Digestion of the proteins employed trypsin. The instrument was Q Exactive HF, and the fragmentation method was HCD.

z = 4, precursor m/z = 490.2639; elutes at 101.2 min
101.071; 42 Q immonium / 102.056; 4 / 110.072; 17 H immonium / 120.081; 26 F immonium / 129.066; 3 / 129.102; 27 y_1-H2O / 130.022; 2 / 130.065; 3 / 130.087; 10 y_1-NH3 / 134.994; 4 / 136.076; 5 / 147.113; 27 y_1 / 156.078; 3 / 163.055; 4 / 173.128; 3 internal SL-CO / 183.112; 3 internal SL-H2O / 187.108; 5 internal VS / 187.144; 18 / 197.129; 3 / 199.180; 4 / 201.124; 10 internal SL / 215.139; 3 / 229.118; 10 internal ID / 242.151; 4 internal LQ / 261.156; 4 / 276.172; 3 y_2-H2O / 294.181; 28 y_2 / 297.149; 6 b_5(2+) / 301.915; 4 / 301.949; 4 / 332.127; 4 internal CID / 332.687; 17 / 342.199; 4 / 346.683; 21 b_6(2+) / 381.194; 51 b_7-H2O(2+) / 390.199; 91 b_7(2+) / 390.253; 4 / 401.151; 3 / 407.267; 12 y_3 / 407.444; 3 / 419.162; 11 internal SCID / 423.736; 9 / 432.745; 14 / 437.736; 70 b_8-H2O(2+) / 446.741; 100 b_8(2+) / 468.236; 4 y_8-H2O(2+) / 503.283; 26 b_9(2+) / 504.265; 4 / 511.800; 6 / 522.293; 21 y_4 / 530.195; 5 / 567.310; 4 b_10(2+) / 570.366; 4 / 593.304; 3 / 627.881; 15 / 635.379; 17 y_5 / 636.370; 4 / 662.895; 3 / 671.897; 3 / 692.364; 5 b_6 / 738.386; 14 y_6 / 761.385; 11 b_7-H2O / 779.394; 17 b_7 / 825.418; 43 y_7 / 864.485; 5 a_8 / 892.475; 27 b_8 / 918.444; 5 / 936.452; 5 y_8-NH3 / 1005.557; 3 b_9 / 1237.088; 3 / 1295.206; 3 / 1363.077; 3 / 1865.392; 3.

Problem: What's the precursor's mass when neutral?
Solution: The value is 1957.026 Da, the product of (m/z − 1.00728) and 4.

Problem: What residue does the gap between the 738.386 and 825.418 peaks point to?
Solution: The interval measures 87.032 and matches serine (S), residue mass 87.032.

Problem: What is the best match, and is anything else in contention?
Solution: HARNNVSLLQSCIDLFK
Confidence: 0.99

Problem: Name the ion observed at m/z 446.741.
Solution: The ion at m/z 446.741 is b_8(2+), corresponding to the first 8 residues (HARNNVSL), charge 2+.

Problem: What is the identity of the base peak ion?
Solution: The peak at m/z 446.741 belongs to b_8(2+), i.e. the first 8 residues (HARNNVSL), charge 2+.

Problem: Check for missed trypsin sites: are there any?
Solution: 1, C-terminal to R3.